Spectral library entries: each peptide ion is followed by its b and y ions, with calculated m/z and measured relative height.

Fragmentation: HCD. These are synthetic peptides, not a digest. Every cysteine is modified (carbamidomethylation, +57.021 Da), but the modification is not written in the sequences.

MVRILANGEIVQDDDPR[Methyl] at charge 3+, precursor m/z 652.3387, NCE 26
189.135:1 "y1"|286.187:100 "y2"|380.167:10 "y6++"|387.217:3 "b3"|399.736:2 "b7++"
401.214:4 "y3"|428.247:6 "b8++"|429.701:11 "y7++"|486.243:3 "y8++"|492.768:31 "b9++"
516.241:7 "y4"|549.310:16 "b10++"|598.845:2 "b11++"|613.385:8 "b5"|631.268:37 "y5"
684.423:8 "b6"|759.327:66 "y6"|798.465:8 "b7"|855.487:9 "b8"|858.395:44 "y7"
971.479:9 "y8"|984.530:85 "b9"|1097.614:48 "b10"|1196.682:14 "b11"

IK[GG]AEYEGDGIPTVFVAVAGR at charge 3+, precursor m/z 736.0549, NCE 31
175.119:1 "y1"|232.140:2 "y2"|303.178:5 "y3"|356.229:4 "b2"|402.246:7 "y4"
424.711:3 "b6++"|427.266:1 "b3"|453.222:1 "b7++"|473.283:17 "y5"|508.798:48 "y10++"
510.735:4 "b8++"|539.246:5 "b9++"|556.309:4 "b4"|572.352:15 "y6"|719.420:32 "y7"
818.488:16 "y8"|848.415:7 "b6"|905.436:2 "b7"|919.536:11 "y9"|1016.589:100 "y10"
1020.463:3 "b8"|1077.485:34 "b9"|1190.569:17 "b10"

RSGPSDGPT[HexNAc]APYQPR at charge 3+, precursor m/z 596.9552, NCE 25
244.140:2 "b2"|272.172:6 "y2"|329.151:2 "b7++"|330.677:40 "y5++"|366.195:8 "y6++"
377.678:1 "b8++"|400.230:4 "y3"|485.247:3 "b5"|563.294:5 "y4"|600.274:29 "b6"
657.295:10 "b7"|660.346:100 "y5"|731.383:11 "y6"|1058.475:2 "b9"|1129.512:6 "b10"